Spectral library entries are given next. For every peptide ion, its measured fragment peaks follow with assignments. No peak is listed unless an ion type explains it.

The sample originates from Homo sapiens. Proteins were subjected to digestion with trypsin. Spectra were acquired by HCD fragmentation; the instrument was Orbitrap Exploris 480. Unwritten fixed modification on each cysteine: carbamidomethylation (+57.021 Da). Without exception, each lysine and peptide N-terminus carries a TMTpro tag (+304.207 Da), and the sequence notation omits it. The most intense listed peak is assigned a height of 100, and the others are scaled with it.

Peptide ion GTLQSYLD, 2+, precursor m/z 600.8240
-----
136.075/100 "imm Y"
223.107/11 "internal SY-CO"
247.128/11 "y2"
251.102/4 "internal SY"
305.214/6 "tag ion"
445.272/7 "b2-H2O"
463.283/34 "b2"
548.372/7 "a3"
558.356/4 "b3-H2O"
576.366/41 "b3"
676.429/3 "a4"
704.425/30 "b4"
763.463/7 "a5"
773.446/51 "b5-H2O"
791.456/32 "b5"
926.524/8 "a6"
936.511/6 "b6-H2O"
954.517/6 "b6"
-----
Probability: 95%